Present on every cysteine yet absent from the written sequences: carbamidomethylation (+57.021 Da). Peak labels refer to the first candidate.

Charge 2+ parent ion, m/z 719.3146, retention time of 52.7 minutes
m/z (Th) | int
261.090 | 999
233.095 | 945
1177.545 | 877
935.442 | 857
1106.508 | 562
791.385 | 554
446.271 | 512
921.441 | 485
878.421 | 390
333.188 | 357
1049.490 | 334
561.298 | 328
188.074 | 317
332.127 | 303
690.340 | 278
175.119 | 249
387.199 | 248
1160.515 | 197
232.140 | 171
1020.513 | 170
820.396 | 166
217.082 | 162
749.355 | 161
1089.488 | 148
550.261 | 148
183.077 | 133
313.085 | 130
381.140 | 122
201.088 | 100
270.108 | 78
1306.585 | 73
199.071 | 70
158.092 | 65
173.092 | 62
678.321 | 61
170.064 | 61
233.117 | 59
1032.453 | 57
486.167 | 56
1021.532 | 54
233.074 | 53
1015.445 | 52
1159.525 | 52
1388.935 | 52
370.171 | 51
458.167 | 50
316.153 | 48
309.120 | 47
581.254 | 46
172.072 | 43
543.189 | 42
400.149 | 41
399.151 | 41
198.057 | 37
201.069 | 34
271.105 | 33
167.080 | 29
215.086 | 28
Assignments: 175.12 -> y1 +R; 232.14 -> y2 +G; 333.19 -> y3 +T; 446.27 -> y4 +L; 561.30 -> y5 +D; 690.34 -> y6 +E; 791.39 -> y7 +T; 878.42 -> y8 +S; 935.44 -> y9 +G; 1049.49 -> y10 +N; 1106.51 -> y11 +G; 1177.55 -> y12 +A; 1306.59 -> y13 +E; 261.09 -> b2 +ME; 332.13 -> b3 +A; 158.09 -> y1-NH3; 1032.45 -> y10-NH3; 1089.49 -> y11-NH3; 1159.53 -> y12-H2O; 1160.52 -> y12-NH3; 486.17 -> b5-NH3; 543.19 -> b6-NH3; 233.10 -> a2; 172.07 -> internal-GN; 173.09 -> internal-EA-CO; 183.08 -> internal-EA-H2O; 201.09 -> internal-EA
Best match: MEAGNGSTEDLTGR
Confidence: very high
Modifications: none | Molecular formula: C55H92N18O25S | Calculated monoisotopic mass: 1436.6202 Da | Cleavages seen: 13 of 13 | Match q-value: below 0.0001 | Protein match: Transcription termination factor Rho (rho, Q9HTV1) | Residues: 147-160 | Protein's organism: Pseudomonas aeruginosa | Observed mass: 1436.615 Da | Residues the ladder does not order: none

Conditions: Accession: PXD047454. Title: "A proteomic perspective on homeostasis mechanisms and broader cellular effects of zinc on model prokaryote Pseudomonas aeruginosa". The sample derives from Pseudomonas aeruginosa PAO1. Conditions of this sample: material: cells; medium: M9 minimal medium; time: 16 h (mid-log phase). Proteolysis: trypsin. Data were collected on Q Exactive.